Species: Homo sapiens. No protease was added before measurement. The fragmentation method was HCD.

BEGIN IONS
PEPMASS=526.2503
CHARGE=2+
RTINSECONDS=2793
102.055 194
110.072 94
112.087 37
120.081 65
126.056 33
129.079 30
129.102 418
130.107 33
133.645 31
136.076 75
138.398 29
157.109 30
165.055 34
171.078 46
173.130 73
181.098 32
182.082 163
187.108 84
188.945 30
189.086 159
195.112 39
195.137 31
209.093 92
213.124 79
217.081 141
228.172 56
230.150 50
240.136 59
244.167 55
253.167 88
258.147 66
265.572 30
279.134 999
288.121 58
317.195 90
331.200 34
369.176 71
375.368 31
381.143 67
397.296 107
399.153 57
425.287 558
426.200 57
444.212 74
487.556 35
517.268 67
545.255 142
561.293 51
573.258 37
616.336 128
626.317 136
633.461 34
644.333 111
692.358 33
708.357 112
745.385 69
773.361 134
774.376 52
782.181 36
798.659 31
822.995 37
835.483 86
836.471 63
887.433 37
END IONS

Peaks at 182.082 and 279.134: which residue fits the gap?
Measured gap 97.052 versus residue mass 97.053: a match to proline (P).

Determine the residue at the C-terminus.
Tyrosine (Y).

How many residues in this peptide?
9 residues in total.

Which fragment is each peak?
* 182.08 = y_1 +Y
* 279.13 = y_2 +P
* 258.15 = b_2 +KE
* 444.21 = b_4 +GE
* 545.26 = b_5 +T
* 644.33 = b_6 +V
* 773.36 = b_7 +E
* 240.14 = b_2-H2O
* 426.20 = b_4-H2O
* 626.32 = b_6-H2O
* 230.15 = a_2
* 517.27 = a_5
* 616.34 = a_6
* 288.12 = GET internal
* 102.06 = imm E
* 136.08 = imm Y

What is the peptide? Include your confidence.
KEGETVEPY, high

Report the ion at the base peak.
The annotation at m/z 279.134 is y_2, which stands for the last 2 residues (PY), charge 1+.

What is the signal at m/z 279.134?
The peak at m/z 279.134 belongs to y_2, i.e. the last 2 residues (PY), charge 1+.

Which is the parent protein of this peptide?
ATP-dependent RNA helicase A (DHX9, Q08211), residues 266 to 274.

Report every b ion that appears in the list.
b2, b4, b5, b6 and b7.